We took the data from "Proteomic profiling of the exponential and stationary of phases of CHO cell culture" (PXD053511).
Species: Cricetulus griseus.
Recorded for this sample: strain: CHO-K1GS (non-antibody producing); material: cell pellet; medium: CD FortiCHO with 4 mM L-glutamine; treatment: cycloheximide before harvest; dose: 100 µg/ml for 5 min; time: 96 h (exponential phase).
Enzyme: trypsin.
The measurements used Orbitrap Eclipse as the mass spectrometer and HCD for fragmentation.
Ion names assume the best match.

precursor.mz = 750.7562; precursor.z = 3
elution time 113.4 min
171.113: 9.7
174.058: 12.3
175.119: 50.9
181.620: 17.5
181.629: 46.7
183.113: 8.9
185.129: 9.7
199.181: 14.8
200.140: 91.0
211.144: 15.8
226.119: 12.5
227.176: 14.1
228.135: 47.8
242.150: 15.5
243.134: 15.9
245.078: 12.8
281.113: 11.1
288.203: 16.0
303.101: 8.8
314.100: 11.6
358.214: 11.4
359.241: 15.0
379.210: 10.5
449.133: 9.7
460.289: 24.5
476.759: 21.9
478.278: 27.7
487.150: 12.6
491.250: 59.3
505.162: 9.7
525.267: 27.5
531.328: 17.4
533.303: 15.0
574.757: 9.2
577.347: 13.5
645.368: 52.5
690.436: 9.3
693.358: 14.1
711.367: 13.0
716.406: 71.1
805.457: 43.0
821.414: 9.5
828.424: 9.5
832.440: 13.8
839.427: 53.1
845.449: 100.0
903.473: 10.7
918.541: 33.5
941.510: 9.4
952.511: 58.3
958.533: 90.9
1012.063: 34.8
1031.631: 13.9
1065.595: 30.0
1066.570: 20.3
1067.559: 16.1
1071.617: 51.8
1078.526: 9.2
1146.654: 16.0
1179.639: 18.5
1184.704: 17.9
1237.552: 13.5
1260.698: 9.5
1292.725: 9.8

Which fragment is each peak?
y1 +R (175.119) | y2 +L (288.203) | y3 +A (359.241) | y4 +T (460.289) | y5 +A (531.328) | y6 +N (645.368) | y7 +A (716.406) | y8 +E (845.449) | y9 +L (958.533) | y10 +L (1071.617) | y11 +I (1184.704) | y19^2 (1012.063) | b2 +NI (228.135) | b8 (839.427) | b11 +VQI (1179.639) | b12 +L (1292.725) | y8-NH3 (828.424) | y9-NH3 (941.510) | y15-H2O^2 (805.457) | b8-H2O (821.414) | a2 (200.140) | int. GL (171.113) | int. AL (185.129) | int. IL-CO (199.181) | int. IP (211.144) | int. PQ (226.119) | int. IL (227.176) | int. QI (242.150) | int. LE (243.134) | int. PQGLE (525.267)

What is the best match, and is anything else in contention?
NIPQGLESVQILLEANATALR
Confidence: 99%

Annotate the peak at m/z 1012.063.
At m/z 1012.063: y19^2, corresponding to the last 19 residues (PQGLESVQILLEANATALR), charge 2+.

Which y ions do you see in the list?
y1, y2, y3, y4, y5, y6, y7, y8, y9, y10, y11 and y19.

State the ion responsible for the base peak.
At m/z 845.449 the ion is y8, which denotes the last 8 residues (EANATALR), charge 1+.